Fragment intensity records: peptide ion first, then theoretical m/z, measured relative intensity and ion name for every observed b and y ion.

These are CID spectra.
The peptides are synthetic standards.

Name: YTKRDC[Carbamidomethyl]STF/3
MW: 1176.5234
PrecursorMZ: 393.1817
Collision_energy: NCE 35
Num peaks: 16
166.086 24 y_1
265.118 2 b_2
267.134 1 y_2
275.161 1 b_4^2
354.166 1 y_3
393.166 1 y_6^2
393.213 1 b_3
412.690 1 b_6^2
456.206 4 b_7^2
457.213 2 y_7^2
506.729 100 b_8^2
507.737 45 y_8^2
514.197 1 y_4
629.224 1 y_5
664.341 1 b_5
824.372 1 b_6

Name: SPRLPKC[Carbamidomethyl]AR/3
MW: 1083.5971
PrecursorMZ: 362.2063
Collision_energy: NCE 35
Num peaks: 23
171.100 1 b_3^2
175.119 7 y_1
185.092 2 b_2
203.597 10 y_3^2
227.642 5 b_4^2
246.156 16 y_2
267.644 4 y_4^2
276.169 9 b_5^2
316.171 17 y_5^2
340.216 20 b_6^2
341.193 12 b_3
372.713 2 y_6^2
406.187 100 y_3
420.231 11 b_7^2
450.763 14 y_7^2
454.277 49 b_4
455.750 15 b_8^2
499.290 37 y_8^2
534.282 14 y_4
551.330 4 b_5
631.334 3 y_5
679.425 8 b_6
744.419 1 y_6

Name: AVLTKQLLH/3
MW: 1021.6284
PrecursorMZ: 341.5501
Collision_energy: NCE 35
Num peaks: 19
156.077 1 y_1
171.113 9 b_2
255.655 1 y_4^2
257.173 1 b_5^2
269.161 1 y_2
284.197 1 b_3
319.703 1 y_5^2
321.203 1 b_6^2
370.227 4 y_6^2
377.745 1 b_7^2
382.245 1 y_3
385.245 1 b_4
426.769 100 y_7^2
434.287 1 b_8^2
476.303 2 y_8^2
510.303 1 y_4
513.340 1 b_5
638.398 1 y_5
739.446 1 y_6

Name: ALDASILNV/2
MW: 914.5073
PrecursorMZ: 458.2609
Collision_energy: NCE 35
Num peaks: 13
185.128 19 b_2
232.129 51 y_2
300.155 16 b_3
345.213 100 y_3
371.193 27 b_4
458.225 2 b_5
545.329 23 y_5
571.309 76 b_6
616.366 4 y_6
684.393 52 b_7
731.393 21 y_7
798.436 50 b_8
844.477 1 y_8

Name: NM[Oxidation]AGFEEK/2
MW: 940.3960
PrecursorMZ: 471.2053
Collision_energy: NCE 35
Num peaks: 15
147.113 11 y_1
262.086 36 b_2
276.155 26 y_2
305.148 2 y_5^2
333.123 29 b_3
390.144 7 b_4
405.198 100 y_3
414.184 60 y_7^2
537.213 28 b_5
552.266 7 y_4
609.288 60 y_5
666.255 10 b_6
680.325 94 y_6
795.298 18 b_7
827.360 4 y_7

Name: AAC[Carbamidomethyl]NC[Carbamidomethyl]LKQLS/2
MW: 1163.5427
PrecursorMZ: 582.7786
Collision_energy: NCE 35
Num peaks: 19
219.134 5 y_2
303.112 2 b_3
347.193 3 y_3
409.686 1 b_7^2
417.155 1 b_4
473.715 49 b_8^2
475.287 11 y_4
511.742 8 y_8^2
530.257 100 b_9^2
547.260 2 y_9^2
577.186 1 b_5
588.372 1 y_5
690.270 9 b_6
748.402 2 y_6
818.365 14 b_7
862.445 2 y_7
946.423 24 b_8
1022.476 1 y_8
1059.507 1 b_9

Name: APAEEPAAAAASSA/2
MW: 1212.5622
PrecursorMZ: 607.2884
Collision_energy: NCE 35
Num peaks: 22
177.087 4 y_2
240.134 3 b_3
264.119 18 y_3
335.156 20 y_4
369.177 8 b_4
406.193 52 y_5
477.230 50 y_6
498.219 44 b_5
548.267 46 y_7
595.272 6 b_6
619.305 2 y_8
666.309 20 b_7
716.357 33 y_9
737.346 59 b_8
808.384 100 b_9
845.400 10 y_10
879.421 67 b_10
950.458 62 b_11
974.443 1 y_11
1037.490 28 b_12
1045.480 1 y_12
1124.522 1 b_13

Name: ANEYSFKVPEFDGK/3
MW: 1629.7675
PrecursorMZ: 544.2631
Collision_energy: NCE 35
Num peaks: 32
186.087 10 b_2
204.134 8 y_2
233.618 1 y_4^2
298.140 5 y_5^2
315.130 8 b_3
319.161 1 y_3
346.666 55 y_6^2
396.200 5 y_7^2
420.698 4 b_7^2
460.248 4 y_8^2
466.230 5 y_4
470.232 17 b_8^2
478.193 5 b_4
518.759 2 b_9^2
533.782 14 y_9^2
565.225 2 b_5
577.298 43 y_10^2
583.280 1 b_10^2
595.272 3 y_5
658.830 41 y_11^2
692.325 75 y_6
712.294 3 b_6
714.328 20 b_12^2
723.351 100 y_12^2
742.838 1 b_13^2
780.372 11 y_13^2
791.393 4 y_7
840.389 10 b_7
919.488 1 y_8
939.457 17 b_8
1066.557 1 y_9
1165.552 1 b_10

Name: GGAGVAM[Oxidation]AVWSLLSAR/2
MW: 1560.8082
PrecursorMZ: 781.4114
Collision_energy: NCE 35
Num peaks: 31
243.109 3 b_4
246.156 4 y_2
333.188 37 y_3
342.177 9 b_5
413.214 8 b_6
446.272 31 y_4
466.272 1 y_8^2
559.356 22 y_5
560.250 12 b_7
575.308 2 y_10^2
610.826 4 y_11^2
631.287 15 b_8
646.388 100 y_6
660.361 5 y_12^2
688.871 14 y_13^2
724.390 9 y_14^2
730.355 50 b_9
752.901 27 y_15^2
832.468 100 y_7
916.435 40 b_10
931.536 38 y_8
1002.573 41 y_9
1003.467 26 b_11
1116.551 17 b_12
1149.609 39 y_10
1220.646 63 y_11
1229.635 40 b_13
1316.667 10 b_14
1319.714 3 y_12
1376.735 1 y_13
1387.704 4 b_15

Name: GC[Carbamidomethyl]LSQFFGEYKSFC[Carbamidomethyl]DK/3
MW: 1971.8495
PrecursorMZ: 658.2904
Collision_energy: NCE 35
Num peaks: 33
211.589 1 y_3^2
218.059 5 b_2
262.140 1 y_2
285.123 1 y_4^2
331.143 4 b_3
392.687 1 y_6^2
418.175 1 b_4
422.170 1 y_3
474.218 2 y_7^2
538.740 1 y_8^2
546.234 2 b_5
567.250 9 y_9^2
569.239 1 y_4
640.784 13 y_10^2
693.302 1 b_6
702.816 1 b_12^2
714.319 13 y_11^2
776.350 1 b_13^2
778.348 13 y_12^2
821.864 52 y_13^2
840.371 2 b_7
878.406 100 y_14^2
897.392 1 b_8
913.879 1 b_15^2
947.429 1 y_7
958.421 1 y_15^2
1026.435 1 b_9
1076.472 1 y_8
1133.493 1 y_9
1189.498 1 b_10
1280.562 1 y_10
1317.593 1 b_11
1427.630 1 y_11

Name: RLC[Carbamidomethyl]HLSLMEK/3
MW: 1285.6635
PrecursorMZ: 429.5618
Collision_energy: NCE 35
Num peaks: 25
147.113 17 y_1
204.102 1 y_3^2
215.615 4 b_3^2
270.192 67 b_2
276.155 6 y_2
284.145 55 b_4^2
304.160 2 y_5^2
340.687 32 b_5^2
360.702 7 y_6^2
384.203 46 b_6^2
407.196 24 y_3
430.223 1 b_3
440.745 37 b_7^2
506.265 15 b_8^2
509.246 2 y_8^2
520.280 20 y_4
567.282 100 b_4
570.786 37 b_9^2
607.312 98 y_5
680.366 5 b_5
720.396 29 y_6
767.398 4 b_6
857.455 1 y_7
880.482 7 b_7
1011.523 1 b_8

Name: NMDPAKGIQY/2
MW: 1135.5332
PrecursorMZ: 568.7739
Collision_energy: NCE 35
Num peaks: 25
182.081 26 y_1
246.091 45 b_2
310.140 21 y_2
329.155 1 b_6^2
340.192 1 y_6^2
357.666 1 b_7^2
361.118 28 b_3
388.719 4 y_7^2
414.208 7 b_8^2
423.224 4 y_3
446.232 3 y_8^2
458.170 1 b_4
478.237 100 b_9^2
480.245 4 y_4
511.752 4 y_9^2
529.208 4 b_5
608.340 4 y_5
657.302 6 b_6
679.377 2 y_6
714.324 3 b_7
776.430 70 y_7
827.408 57 b_8
891.457 54 y_8
955.467 66 b_9
1022.498 1 y_9